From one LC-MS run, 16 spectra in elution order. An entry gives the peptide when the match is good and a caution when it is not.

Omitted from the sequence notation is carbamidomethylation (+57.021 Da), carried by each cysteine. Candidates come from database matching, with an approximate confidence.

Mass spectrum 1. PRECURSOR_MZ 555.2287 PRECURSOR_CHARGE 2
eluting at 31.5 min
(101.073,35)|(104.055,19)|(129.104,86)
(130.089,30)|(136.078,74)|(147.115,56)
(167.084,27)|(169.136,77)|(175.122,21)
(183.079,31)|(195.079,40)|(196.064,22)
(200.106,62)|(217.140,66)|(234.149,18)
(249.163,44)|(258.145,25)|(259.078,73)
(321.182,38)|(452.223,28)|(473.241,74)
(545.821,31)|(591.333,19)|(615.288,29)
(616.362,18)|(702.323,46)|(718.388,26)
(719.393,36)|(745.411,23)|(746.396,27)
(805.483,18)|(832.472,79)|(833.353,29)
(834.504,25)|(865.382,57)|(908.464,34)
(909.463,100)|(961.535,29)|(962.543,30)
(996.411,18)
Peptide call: EM[Oxidation]MSYMSSK
Probability: 98%
Formula: C44H72N10O17S3 | Intensity explained: 31% | Neutral mass: 1108.443 Da
Marked peaks: 129.10 y1-H2O, 136.08 immonium Y, 259.08 b2-H2O, 147.12 y1, 702.32 y6, 321.18 y3, 130.09 y1-NH3, 615.29 y5, 452.22 y4, 104.06 immonium M, 234.15 y2

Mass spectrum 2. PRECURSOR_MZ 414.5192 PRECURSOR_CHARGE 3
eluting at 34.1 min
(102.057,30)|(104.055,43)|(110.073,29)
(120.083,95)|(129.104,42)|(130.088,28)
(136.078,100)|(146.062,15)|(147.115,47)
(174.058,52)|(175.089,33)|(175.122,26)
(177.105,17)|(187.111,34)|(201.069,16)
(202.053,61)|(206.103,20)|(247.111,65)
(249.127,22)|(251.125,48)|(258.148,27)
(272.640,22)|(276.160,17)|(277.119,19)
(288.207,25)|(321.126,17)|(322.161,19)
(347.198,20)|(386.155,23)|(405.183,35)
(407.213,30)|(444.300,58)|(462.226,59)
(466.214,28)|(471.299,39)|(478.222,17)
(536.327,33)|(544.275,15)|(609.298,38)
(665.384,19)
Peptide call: EYEEFHTMR
Probability: 90%
Formula: C54H76N14O18S | Intensity explained: 30% | Neutral mass: 1240.536 Da
Marked peaks: 136.08 immonium Y, 120.08 immonium F, 104.06 immonium M, 407.21 y3, 102.06 a1, 110.07 immonium H, 466.21 y7-H2O++, 175.12 y1, 272.64 y4++, 544.28 y4

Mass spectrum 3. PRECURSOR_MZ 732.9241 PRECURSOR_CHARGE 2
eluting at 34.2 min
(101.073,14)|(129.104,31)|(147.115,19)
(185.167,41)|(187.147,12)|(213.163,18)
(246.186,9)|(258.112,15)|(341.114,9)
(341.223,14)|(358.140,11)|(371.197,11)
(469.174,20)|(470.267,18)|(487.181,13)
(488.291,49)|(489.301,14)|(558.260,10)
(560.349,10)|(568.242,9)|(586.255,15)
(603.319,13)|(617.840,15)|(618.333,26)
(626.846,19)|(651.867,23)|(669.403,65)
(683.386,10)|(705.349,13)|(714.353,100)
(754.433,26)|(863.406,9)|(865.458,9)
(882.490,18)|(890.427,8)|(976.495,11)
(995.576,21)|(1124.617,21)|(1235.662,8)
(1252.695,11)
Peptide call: VIQELQGHAQTIK
Probability: 99%
Formula: C64H109N19O20 | Intensity explained: 49% | Taxon: Brochothrix thermosphacta | Neutral mass: 1463.834 Da
Marked peaks: 185.17 a2, 129.10 y1-H2O, 754.43 y7, 618.33 y11-NH3++, 1124.62 y10, 995.58 y9, 147.12 y1, 626.85 y11++, 470.27 b4, 213.16 b2, 882.49 y8, 617.84 y11-H2O++, 258.11 internal QE, 341.22 b3, 101.07 immonium Q, 603.32 b11++, 371.20 internal IQE, 1252.70 y11, 560.35 y5, 683.39 y12++, 865.46 y8-NH3, 1235.66 y11-NH3

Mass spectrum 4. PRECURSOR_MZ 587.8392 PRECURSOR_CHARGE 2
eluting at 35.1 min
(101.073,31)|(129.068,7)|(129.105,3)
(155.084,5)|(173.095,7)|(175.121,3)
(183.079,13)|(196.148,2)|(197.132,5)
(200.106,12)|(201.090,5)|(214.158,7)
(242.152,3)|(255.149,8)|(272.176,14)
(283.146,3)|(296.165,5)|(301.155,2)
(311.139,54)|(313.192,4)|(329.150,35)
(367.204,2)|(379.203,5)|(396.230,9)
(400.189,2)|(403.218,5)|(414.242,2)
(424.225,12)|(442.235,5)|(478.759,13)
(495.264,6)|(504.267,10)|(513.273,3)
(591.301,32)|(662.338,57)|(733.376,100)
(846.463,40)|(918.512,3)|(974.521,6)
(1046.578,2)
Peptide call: KQETAVFVPR
Probability: 90%
Formula: C53H87N15O15 | Intensity explained: 6% | Taxon: Brochothrix thermosphacta | Neutral mass: 1173.664 Da
Marked peaks: 272.18 y2, 255.15 y2-NH3, 918.51 y8, 175.12 y1, 1046.58 y9

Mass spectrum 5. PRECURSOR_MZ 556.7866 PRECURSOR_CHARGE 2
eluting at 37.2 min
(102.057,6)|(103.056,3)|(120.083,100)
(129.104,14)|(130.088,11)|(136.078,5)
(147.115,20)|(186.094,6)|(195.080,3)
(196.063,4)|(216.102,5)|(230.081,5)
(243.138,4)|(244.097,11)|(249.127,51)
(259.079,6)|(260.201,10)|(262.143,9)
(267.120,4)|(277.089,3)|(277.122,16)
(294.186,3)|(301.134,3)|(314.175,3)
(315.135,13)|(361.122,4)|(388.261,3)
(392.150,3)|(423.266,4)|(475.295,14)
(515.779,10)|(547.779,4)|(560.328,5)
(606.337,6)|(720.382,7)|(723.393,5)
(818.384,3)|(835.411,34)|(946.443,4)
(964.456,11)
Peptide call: EM[Oxidation]LYHYLK
Probability: 99%
Formula: C52H77N11O14S | Intensity explained: 22% | Taxon: Brochothrix thermosphacta | Neutral mass: 1111.559 Da
Marked peaks: 147.12 y1, 129.10 y1-H2O, 130.09 y1-NH3, 260.20 y2, 259.08 b2-H2O, 102.06 a1, 560.33 y4, 136.08 immonium Y, 723.39 y5, 547.78 p-H2O++, 423.27 y3, 277.09 b2
Probably mixed in: FEDNMSQIK/2 at m/z 556.27, with 277.12 b2, 388.26 y3, 392.15 b3, 475.30 y4, 606.34 y5, 720.38 y6, 835.41 y7, 964.46 y8

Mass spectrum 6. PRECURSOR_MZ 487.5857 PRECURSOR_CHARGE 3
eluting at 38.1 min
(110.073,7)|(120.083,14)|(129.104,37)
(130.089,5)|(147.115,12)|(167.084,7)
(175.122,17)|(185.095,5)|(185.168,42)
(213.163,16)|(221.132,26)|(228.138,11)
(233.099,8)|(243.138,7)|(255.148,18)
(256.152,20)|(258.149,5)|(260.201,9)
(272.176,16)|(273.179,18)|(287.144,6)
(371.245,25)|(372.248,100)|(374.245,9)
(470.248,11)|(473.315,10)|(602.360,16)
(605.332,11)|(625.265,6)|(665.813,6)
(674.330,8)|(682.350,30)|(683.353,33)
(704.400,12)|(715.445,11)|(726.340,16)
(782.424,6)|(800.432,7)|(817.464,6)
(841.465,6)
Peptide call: LNDNYHVTLTDR
Probability: 90%
Formula: C62H97N19O22 | Intensity explained: 12% | Neutral mass: 1459.735 Da
Marked peaks: 175.12 y1, 704.40 y6, 228.14 b2, 605.33 y5, 674.33 y11++, 110.07 immonium H, 665.81 y11-NH3++, 841.47 y7

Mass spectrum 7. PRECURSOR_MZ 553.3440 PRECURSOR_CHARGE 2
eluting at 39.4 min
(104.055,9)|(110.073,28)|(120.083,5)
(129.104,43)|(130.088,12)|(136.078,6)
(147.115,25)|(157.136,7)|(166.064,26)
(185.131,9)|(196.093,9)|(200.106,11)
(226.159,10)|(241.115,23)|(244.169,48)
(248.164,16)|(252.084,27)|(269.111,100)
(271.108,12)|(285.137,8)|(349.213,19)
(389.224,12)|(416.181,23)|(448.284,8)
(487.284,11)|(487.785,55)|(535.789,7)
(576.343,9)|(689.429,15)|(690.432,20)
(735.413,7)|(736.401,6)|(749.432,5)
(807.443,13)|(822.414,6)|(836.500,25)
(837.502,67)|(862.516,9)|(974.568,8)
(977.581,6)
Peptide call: KGIVSYTIPK
Probability: 90%
Formula: C52H88N12O14 | Intensity explained: 21% | Taxon: Brochothrix thermosphacta | Neutral mass: 1104.673 Da
Marked peaks: 244.17 y2, 129.10 y1-H2O, 147.12 y1, 130.09 y1-NH3, 226.16 y2-H2O, 862.52 b8, 977.58 y9, 136.08 immonium Y, 749.43 b7
Probably mixed in: MHFIQVTTK/2 at m/z 552.81, with 248.16 y2, 269.11 b2, 349.21 y3, 416.18 b3, 448.28 y4, 576.34 y5, 689.43 y6, 836.50 y7

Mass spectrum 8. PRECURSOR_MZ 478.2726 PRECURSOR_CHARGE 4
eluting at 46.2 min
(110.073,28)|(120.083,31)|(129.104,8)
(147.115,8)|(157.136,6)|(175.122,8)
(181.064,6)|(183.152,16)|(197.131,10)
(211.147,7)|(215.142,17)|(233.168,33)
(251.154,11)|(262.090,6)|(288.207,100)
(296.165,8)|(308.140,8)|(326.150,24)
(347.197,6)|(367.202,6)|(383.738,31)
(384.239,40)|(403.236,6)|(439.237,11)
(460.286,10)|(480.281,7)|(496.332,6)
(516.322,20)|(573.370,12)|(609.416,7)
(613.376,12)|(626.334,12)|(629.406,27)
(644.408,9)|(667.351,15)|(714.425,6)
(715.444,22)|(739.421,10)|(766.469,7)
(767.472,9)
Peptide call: FIPLTDKNELLGDHAVK
Probability: 60%
Neutral mass: 1909.061 Da
Marked peaks: 233.17 a2, 120.08 immonium F, 110.07 immonium H, 626.33 y6, 739.42 y7, 147.12 y1

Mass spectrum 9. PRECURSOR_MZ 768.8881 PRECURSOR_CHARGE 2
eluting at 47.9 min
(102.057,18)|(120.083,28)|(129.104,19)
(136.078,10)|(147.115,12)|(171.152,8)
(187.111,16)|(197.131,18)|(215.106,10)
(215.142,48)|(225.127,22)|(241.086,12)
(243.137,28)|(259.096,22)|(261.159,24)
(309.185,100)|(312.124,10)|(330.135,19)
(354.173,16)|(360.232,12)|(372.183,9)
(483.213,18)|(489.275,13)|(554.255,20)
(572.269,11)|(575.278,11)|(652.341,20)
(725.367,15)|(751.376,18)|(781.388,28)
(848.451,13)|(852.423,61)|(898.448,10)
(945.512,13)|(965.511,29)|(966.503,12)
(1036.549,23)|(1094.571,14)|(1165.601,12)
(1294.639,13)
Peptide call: ELEEALAEYEVNK
Probability: 99%
Formula: C67H105N15O26 | Intensity explained: 65% | Taxon: Brochothrix thermosphacta | Neutral mass: 1535.762 Da
Marked peaks: 852.42 y7, 215.14 a2, 965.51 y8, 243.14 b2, 781.39 y6, 261.16 y2, 1036.55 y9, 259.10 internal EE, 225.13 b2-H2O, 652.34 y5, 554.26 b5-H2O, 330.14 internal EEA, 129.10 y1-H2O, 483.21 b4-H2O, 102.06 a1, 354.17 b3-H2O, 489.28 y4, 1294.64 y11, 360.23 y3, 147.12 y1, 1165.60 y10, 241.09 internal EE-H2O, 572.27 b5, 312.12 internal EEA-H2O, 136.08 immonium Y, 372.18 b3

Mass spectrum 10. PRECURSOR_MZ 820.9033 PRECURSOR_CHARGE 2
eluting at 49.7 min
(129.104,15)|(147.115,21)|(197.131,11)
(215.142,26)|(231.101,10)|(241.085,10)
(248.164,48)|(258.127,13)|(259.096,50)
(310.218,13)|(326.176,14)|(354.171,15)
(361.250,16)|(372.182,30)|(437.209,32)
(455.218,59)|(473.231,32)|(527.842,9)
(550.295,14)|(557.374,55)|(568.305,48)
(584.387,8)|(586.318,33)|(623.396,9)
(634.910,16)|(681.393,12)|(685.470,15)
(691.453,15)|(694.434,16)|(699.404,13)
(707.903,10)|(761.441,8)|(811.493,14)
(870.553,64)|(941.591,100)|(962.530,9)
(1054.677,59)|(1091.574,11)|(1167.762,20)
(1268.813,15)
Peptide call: AWENDTYYIVNPR
Probability: 60%
Neutral mass: 1639.792 Da
Marked peaks: 258.13 b2, 761.44 y6

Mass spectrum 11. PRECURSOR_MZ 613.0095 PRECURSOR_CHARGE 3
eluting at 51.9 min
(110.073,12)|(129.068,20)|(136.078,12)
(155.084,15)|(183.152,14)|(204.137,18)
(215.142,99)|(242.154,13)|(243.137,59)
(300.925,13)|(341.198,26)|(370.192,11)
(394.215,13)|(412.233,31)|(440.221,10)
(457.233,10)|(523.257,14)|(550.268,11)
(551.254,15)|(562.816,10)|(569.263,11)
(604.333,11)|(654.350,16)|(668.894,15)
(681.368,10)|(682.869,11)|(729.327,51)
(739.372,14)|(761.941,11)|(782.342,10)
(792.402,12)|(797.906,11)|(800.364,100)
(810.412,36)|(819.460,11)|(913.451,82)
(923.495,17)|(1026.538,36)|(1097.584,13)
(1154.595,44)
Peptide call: AGADSVLVSHNIINAIDK
Probability: 90%
Formula: C79H133N23O27 | Intensity explained: 8% | Neutral mass: 1836.007 Da
Marked peaks: 129.07 b2, 668.89 y12++, 110.07 immonium H, 819.46 y15++, 761.94 y14++, 562.82 y10++
Probably mixed in: IEGDGPIGAIIADSDAHGK/3 at m/z 612.65, with 204.14 y2, 243.14 b2, 341.20 y3, 569.26 b6, 729.33 y7, 739.37 b8, 800.36 y8, 810.41 b9, 913.45 y9, 923.50 b10, 1026.54 y10, 1097.58 y11, 1154.60 y12

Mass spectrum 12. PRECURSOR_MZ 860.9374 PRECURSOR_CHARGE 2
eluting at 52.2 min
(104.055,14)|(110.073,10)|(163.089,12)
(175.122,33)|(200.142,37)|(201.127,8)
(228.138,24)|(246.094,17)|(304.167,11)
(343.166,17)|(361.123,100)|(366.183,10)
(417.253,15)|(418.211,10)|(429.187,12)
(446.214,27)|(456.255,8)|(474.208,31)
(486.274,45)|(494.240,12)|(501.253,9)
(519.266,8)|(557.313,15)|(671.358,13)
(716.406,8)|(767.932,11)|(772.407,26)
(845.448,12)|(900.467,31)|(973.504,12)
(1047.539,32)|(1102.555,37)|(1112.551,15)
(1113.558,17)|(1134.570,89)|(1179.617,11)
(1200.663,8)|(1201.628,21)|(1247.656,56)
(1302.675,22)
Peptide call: MNDILSFQTNAPVDR
Probability: 99%
Formula: C73H117N21O25S | Intensity explained: 62% | Taxon: Brochothrix thermosphacta | Neutral mass: 1719.860 Da
Marked peaks: 361.12 b3, 1134.57 y10, 1247.66 y11, 486.27 y4, 175.12 y1, 1047.54 y9, 474.21 b4, 900.47 y8, 446.21 a4, 772.41 y7, 343.17 internal NDI, 246.09 b2, 557.31 y5, 104.06 immonium M, 671.36 y6, 456.26 internal NDIL, 201.13 internal LS

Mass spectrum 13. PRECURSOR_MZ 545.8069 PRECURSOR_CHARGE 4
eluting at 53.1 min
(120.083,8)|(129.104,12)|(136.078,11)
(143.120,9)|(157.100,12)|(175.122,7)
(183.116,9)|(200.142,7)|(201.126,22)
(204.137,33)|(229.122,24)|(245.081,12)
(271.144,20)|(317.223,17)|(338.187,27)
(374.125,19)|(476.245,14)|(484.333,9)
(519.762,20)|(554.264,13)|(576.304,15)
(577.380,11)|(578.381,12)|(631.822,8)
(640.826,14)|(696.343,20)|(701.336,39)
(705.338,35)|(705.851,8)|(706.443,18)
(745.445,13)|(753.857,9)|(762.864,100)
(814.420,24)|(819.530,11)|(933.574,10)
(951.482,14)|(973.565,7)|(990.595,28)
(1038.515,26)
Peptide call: LGIEDIHQSISELSGGQLKR
Probability: 60%
Neutral mass: 2179.198 Da
Marked peaks: 745.45 y7, 143.12 a2, 200.14 y3-NH3++, 175.12 y1

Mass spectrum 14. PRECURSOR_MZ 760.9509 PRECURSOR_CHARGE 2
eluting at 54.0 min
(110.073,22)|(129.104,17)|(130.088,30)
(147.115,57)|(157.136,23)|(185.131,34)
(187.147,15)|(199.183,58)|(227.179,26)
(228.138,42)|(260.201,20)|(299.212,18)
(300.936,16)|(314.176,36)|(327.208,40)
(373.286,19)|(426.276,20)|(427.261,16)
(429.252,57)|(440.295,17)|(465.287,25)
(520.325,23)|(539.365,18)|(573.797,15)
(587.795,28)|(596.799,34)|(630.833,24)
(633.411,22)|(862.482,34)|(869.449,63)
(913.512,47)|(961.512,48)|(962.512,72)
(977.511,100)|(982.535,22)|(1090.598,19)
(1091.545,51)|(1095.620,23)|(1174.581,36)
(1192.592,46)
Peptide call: GVAVVIIPDDIPANK
Probability: 99%
Formula: C69H117N17O21 | Intensity explained: 31% | Neutral mass: 1519.887 Da
Marked peaks: 869.45 y8, 147.12 y1, 429.25 y4, 228.14 b3, 327.21 b4, 130.09 y1-NH3, 1095.62 y10, 982.54 y9, 426.28 b5, 539.37 b6, 299.21 a4, 129.10 a2

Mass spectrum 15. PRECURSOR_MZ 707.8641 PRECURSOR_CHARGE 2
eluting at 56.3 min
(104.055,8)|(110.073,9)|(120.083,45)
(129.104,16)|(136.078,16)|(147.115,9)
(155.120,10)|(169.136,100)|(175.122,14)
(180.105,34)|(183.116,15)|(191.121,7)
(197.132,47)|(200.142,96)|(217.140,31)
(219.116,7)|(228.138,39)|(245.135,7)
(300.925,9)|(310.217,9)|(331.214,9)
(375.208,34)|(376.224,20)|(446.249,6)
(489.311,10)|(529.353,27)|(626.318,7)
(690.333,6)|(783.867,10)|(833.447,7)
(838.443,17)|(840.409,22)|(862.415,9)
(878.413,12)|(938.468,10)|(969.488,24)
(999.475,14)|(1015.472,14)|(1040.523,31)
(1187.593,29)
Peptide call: NLFAMEGYLTQK
Probability: 99%
Formula: C64H99N15O19S | Intensity explained: 49% | Taxon: Brochothrix thermosphacta | Neutral mass: 1413.714 Da
Marked peaks: 200.14 a2, 120.08 immonium F, 228.14 b2, 375.21 b3, 1040.52 y9, 1187.59 y10, 969.49 y8, 376.22 y3, 838.44 y7, 136.08 immonium Y, 129.10 y1-H2O, 489.31 y4, 147.12 y1, 104.06 immonium M, 219.12 internal FA, 191.12 internal FA-CO, 446.25 b4

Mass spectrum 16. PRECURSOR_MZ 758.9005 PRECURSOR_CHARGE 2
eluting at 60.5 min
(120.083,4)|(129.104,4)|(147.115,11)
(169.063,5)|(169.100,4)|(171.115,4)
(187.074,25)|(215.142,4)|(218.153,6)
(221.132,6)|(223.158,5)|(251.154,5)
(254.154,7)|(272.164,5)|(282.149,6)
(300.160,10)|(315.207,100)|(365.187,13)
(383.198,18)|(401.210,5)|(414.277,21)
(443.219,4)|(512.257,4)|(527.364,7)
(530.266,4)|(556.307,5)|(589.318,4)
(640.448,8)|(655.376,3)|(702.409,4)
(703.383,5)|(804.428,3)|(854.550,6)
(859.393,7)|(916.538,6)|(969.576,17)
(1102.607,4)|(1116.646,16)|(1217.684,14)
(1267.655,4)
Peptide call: IGEDGETLIDWIR
Probability: 90%
Formula: C67H105N17O23 | Intensity explained: 11% | Neutral mass: 1515.786 Da
Marked peaks: 300.16 b3, 916.54 y7, 282.15 b3-H2O, 272.16 a3, 702.41 y5, 589.32 y4, 1102.61 y9, 171.12 b2
Probably mixed in: EGLTFDDVLLVPAK/2 at m/z 758.93, with 147.12 y1, 187.07 b2, 218.15 y2, 315.21 y3, 401.21 b4, 414.28 y4, 527.36 y5, 640.45 y6, 854.55 y8, 969.58 y9, 1116.65 y10

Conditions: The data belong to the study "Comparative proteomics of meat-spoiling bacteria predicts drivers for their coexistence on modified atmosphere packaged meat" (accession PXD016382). Experimental condition: material: bacterial cells; medium: meat simulation medium; time: exponential growth phase. Proteolysis: trypsin. Fragment spectra were generated by HCD and measured on Q Exactive HF-X.